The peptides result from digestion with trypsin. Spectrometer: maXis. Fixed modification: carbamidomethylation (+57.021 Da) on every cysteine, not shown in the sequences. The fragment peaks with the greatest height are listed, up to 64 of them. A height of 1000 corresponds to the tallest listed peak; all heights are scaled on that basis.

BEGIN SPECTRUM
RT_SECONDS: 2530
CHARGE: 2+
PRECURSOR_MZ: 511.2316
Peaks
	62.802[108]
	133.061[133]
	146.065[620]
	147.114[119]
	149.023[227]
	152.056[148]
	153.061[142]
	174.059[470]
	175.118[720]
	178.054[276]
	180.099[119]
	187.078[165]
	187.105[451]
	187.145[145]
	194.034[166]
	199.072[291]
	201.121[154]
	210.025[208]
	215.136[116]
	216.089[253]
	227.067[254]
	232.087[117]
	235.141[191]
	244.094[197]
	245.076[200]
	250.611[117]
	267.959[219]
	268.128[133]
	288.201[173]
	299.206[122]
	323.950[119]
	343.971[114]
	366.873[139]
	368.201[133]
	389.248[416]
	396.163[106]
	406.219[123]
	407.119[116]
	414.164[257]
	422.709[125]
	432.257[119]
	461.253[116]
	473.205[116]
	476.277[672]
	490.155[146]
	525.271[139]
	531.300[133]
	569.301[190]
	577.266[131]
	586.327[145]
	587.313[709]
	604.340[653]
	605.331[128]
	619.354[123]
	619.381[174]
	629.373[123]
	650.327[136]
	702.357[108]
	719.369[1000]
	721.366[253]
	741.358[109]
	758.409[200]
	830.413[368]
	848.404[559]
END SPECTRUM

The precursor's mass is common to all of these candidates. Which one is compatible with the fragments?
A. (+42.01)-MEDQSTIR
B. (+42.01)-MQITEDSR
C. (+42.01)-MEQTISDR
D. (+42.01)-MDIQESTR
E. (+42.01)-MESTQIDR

A
How many b and y ions does each candidate match? 8 for A, 3 for B, 4 for C, 3 for D and 4 for E.

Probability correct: 0.99
Annotation: 719.369 is y6, 175.118 is y1, 587.313 is y5-NH3, 476.277 is y4, 604.340 is y5, 146.065 is a1, 848.404 is y7, 174.059 is b1, 389.248 is y3, 227.067 is int. ED-H2O, 245.076 is int. ED, 288.201 is y2, 187.145 is int. TI-CO, 586.327 is y5-H2O, 215.136 is int. TI